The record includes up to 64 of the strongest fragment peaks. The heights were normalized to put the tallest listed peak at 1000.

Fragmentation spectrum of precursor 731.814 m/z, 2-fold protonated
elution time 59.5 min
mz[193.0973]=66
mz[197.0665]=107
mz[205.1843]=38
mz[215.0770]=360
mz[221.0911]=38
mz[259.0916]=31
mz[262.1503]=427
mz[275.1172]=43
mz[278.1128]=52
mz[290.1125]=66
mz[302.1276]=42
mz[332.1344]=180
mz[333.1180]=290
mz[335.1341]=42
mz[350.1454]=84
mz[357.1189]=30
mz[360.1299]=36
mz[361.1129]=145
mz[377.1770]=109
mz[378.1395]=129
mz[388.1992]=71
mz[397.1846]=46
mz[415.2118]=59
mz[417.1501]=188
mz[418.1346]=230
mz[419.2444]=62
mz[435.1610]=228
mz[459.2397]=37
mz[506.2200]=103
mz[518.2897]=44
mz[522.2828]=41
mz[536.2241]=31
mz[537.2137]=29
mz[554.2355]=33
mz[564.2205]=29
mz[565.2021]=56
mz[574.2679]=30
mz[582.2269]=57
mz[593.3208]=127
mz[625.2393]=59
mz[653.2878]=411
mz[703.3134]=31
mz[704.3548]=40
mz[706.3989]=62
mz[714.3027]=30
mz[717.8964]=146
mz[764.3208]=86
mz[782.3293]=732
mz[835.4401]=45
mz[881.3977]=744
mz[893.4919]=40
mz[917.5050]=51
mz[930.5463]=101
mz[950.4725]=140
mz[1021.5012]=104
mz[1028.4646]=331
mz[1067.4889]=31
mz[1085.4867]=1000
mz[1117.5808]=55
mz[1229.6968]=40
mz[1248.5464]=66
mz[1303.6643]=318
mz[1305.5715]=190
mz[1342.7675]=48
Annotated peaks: 193.0973 is GY-CO internal, 197.0665 is b2-H2O+, 215.0770 is b2+, 221.0911 is GY internal, 262.1503 is y2+, 278.1128 is GYG internal, 350.1454 is a3+, 360.1299 is b3-H2O+, 361.1129 is b3-NH3+, 377.1770 is y3+, 378.1395 is b3+, 417.1501 is b4-H2O+, 418.1346 is b4-NH3+, 435.1610 is b4+, 506.2200 is y4+, 554.2355 is a5+, 564.2205 is b5-H2O+, 565.2021 is b5-NH3+, 582.2269 is b5+, 653.2878 is y5+, 764.3208 is y6-H2O+, 782.3293 is y6+, 881.3977 is y7+, 1028.4646 is y8+, 1085.4867 is y9+, 1248.5464 is y10+, 1305.5715 is y11+
Likeliest peptide: [+43.0058]-NGYGFVEFEDSR [firm, 99%]
Modifications: carbamylation on the N-terminus; Calculated monoisotopic mass: 1461.6161 Da; Share of listed intensity explained: 69%; Bonds covered: 10 of 11; Protein: Serine/arginine-rich splicing factor 6 (SRSF6, Q13247)

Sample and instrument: Derived from Homo sapiens. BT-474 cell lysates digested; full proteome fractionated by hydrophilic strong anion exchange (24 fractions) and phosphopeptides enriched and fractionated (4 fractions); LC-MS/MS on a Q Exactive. Sample conditions: strain: BT-474; material: cultured breast cancer cells; extract: full proteome, hydrophilic strong anion exchange fractionation; fraction: 21. Protease for the digest: trypsin. Peptides were fragmented with HCD.